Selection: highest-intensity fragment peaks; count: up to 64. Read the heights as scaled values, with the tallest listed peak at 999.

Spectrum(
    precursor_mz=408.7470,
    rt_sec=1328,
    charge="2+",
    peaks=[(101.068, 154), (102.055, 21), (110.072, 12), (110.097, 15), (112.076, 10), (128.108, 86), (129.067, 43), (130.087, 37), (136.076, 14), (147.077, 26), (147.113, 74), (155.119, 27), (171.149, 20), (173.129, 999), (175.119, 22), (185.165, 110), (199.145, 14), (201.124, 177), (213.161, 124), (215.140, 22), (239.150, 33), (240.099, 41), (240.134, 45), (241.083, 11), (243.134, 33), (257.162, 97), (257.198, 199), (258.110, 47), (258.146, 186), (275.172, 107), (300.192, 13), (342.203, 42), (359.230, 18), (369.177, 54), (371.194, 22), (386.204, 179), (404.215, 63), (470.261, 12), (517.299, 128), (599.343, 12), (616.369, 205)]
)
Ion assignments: 147.113 [y1]; 275.172 [y2]; 404.215 [y3]; 517.299 [y4]; 616.369 [y5]; 201.124 [b2]; 300.192 [b3]; 130.087 [y1-17]; 257.162 [y2-18]; 258.146 [y2-17]; 386.204 [y3-18]; 599.343 [y5-17]; 173.129 [a2]; 171.149 [internal VV-28]; 185.165 [internal VL-28]; 199.145 [internal VV]; 213.161 [internal VL]; 215.140 [internal LE-28]; 240.099 [internal EQ-18]; 243.134 [internal LE]; 258.110 [internal EQ]; 342.203 [internal VLE]; 371.194 [internal LEQ]; 470.261 [internal VLEQ]; 102.055 [imm. E]
Peptide call: TVVLEQK
Assignment confidence: almost certain
Mods: none; Chemical formula: C36H65N9O12; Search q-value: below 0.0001; Source protein: Thioredoxin reductase (HMPREF9195_02121, A0AA87TE86); Residues whose order the peaks leave open: T1-V2

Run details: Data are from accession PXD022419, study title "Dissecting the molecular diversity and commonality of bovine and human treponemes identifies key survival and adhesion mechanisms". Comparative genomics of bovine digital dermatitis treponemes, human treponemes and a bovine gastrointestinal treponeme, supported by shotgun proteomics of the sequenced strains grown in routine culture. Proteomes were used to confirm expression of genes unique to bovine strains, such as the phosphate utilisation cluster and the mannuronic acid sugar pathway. Recorded for this sample: material: cell pellet. Digest: trypsin. Mass spectrometer: Q Exactive.